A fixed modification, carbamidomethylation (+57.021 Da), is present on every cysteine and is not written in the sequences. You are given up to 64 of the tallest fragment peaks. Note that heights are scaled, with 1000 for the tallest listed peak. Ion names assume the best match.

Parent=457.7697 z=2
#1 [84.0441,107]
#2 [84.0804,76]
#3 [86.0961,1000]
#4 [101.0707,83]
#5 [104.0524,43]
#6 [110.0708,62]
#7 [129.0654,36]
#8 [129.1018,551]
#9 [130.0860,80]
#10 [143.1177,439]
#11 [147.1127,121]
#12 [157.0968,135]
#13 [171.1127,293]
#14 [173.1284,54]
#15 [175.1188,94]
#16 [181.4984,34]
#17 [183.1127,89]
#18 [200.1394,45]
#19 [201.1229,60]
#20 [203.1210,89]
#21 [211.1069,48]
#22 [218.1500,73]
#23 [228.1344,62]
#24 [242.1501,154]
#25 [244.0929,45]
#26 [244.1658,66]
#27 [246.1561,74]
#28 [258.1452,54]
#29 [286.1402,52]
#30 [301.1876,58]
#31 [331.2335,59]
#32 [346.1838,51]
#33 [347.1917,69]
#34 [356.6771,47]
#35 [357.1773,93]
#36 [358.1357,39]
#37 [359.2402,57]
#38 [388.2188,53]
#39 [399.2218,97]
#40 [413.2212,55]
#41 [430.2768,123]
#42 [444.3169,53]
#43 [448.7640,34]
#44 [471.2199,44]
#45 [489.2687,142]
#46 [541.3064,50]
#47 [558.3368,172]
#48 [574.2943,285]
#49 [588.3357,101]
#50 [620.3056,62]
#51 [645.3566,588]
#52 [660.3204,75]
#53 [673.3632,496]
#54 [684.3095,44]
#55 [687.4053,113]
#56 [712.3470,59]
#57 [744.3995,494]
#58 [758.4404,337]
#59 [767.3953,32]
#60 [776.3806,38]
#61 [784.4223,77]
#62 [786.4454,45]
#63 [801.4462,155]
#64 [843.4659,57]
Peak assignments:
y1: 147.1127
y2: 244.1658
y3: 301.1876
y4: 388.2188
y5: 489.2687
y6: 588.3357
y7: 645.3566
y8: 758.4404
b2: 157.0968
y1-17: 130.0860
a2: 129.1018
prec-18(2+): 448.7640
GVT internal: 258.1452
K-17 immonium: 84.0804
L/I immonium: 86.0961
Call: GVLGVTSGPK
Estimated confidence: 0.99
Runners-up: none found
Mass error: +1.7 ppm; Intensity explained: 40%; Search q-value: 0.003; Measured neutral mass: 913.525 Da

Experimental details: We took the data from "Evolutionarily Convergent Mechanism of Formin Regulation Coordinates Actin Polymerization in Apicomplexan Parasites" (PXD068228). This one is from Toxoplasma gondii ME49. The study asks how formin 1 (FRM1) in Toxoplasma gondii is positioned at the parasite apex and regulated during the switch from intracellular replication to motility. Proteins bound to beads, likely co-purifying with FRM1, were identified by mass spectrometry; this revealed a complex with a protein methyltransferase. Sample details: strain: ME49; extract: in-gel tryptic digest. The digestion used trypsin. The mass spectrometer used for acquisition was Orbitrap Eclipse.